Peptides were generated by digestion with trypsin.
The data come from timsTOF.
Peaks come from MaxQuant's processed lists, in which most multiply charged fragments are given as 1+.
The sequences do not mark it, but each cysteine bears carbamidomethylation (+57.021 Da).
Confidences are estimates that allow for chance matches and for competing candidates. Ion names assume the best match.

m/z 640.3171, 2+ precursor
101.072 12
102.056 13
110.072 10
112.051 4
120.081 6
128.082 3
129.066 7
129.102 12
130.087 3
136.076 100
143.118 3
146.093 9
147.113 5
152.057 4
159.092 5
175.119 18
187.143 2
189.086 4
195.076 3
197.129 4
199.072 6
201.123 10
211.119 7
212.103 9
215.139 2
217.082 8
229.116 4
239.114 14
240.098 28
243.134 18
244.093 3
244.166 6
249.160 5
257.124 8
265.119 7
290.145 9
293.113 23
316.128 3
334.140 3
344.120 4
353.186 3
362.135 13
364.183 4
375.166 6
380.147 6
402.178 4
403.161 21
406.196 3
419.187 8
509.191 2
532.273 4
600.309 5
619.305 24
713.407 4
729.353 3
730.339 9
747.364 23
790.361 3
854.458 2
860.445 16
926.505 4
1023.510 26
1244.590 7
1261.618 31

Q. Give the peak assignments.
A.
| m/z | ion |
|---|---|
| 175.119 | y1 +R |
| 290.145 | y2 +D |
| 419.187 | y3 +E |
| 532.273 | y4 +I |
| 619.305 | y5 +S |
| 747.364 | y6 +Q |
| 860.445 | y7 +L |
| 1023.510 | y8 +Y |
| 257.124 | b2 +QQ |
| 729.353 | y6-18 |
| 239.114 | b2-18 |
| 240.098 | b2-17 |
| 402.178 | b3-18 |
| 403.161 | b3-17 |
| 101.072 | a1 |
| 201.123 | SI internal |
| 215.139 | IE-28 internal |
| 243.134 | IE internal |
| 102.056 | imm E |
| 136.076 | imm Y |

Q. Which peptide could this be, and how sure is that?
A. QQYLQSIEDR
Certainty: 99%